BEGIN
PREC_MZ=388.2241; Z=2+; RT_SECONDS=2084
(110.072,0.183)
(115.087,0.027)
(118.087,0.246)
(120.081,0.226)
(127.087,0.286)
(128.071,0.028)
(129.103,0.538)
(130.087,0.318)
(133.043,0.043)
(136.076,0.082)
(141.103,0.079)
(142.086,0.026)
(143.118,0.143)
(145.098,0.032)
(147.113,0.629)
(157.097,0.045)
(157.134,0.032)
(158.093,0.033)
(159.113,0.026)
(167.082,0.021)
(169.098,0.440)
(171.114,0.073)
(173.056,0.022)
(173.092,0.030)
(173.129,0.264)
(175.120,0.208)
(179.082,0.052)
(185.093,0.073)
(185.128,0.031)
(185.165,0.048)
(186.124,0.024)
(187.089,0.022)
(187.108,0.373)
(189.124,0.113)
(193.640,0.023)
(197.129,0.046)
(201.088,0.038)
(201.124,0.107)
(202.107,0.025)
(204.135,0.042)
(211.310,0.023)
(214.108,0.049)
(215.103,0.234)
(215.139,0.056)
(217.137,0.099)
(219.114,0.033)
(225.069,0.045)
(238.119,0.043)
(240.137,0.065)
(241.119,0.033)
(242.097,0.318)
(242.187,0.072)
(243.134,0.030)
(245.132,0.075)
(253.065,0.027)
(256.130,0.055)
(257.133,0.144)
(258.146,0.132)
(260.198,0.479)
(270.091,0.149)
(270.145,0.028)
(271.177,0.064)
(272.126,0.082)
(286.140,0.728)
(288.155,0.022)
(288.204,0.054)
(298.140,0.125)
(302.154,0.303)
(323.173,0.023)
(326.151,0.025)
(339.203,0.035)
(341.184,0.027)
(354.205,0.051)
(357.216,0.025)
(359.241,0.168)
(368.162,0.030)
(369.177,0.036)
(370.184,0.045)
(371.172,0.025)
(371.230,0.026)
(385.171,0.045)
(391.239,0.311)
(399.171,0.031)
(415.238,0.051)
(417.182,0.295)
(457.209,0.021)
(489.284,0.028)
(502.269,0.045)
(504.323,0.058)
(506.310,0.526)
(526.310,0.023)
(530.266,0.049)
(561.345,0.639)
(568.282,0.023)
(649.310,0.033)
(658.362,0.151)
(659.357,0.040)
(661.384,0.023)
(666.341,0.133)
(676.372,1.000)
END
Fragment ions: 147.11: y1 +K | 260.20: y2 +L | 391.24: y3 +M | 504.32: y4 +L | 561.35: y5 +G | 676.37: y6 +D | 215.10: b2 +VD | 272.13: b3 +G | 129.10: y1-H2O | 130.09: y1-NH3 | 242.19: y2-H2O | 658.36: y6-H2O | 187.11: a2 | 286.14: DGL internal | 302.15: GLM internal | 415.24: GLML internal | 417.18: DGLM internal
Candidate: VDGLMLK 0.99
PTMs: none
Calculated monoisotopic mass: 774.4310 Da
Explained intensity: 49%
Neutral mass: 774.434 Da

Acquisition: Source organism: Homo sapiens. Enzyme: trypsin. Instrument: Q Exactive (fragmentation by HCD).